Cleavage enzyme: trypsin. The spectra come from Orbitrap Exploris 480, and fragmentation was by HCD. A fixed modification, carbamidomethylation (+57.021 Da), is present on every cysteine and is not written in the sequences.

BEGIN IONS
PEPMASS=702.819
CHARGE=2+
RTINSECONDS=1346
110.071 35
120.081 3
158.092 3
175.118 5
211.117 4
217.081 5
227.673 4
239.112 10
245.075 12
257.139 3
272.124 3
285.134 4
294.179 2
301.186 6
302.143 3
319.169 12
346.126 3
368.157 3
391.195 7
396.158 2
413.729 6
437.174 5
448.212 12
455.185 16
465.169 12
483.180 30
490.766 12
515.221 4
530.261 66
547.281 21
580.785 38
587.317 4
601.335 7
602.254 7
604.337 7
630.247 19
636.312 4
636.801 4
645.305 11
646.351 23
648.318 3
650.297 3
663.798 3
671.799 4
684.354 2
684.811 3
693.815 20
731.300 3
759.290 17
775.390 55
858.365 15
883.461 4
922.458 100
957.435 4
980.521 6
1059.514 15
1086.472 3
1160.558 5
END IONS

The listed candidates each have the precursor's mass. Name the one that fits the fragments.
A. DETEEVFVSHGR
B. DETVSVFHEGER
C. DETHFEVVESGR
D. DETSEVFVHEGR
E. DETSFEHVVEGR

C: DETHFEVVESGR.

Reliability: secure
Annotated peaks:
922.458	y8
530.261	y9^2+
775.390	y7
580.785	y10^2+
110.071	immonium H
483.180	b4
646.351	y6
547.281	y5
693.815	precursor-18^2+
630.247	b5
759.290	b6
455.185	a4
1059.514	y9
858.365	b7
319.169	y3
448.212	y4
465.169	b4-18
245.075	b2
645.305	y11^2+
239.112	TH internal
602.254	a5
1160.558	y10
175.118	y1
217.081	a2
957.435	b8
211.117	TH-28 internal
285.134	HF internal
515.221	ETHF internal
346.126	b3
1086.472	b9
158.092	y1-17
257.139	HF-28 internal
731.300	a6
302.143	y3-17
120.081	immonium F
368.157	ETH internal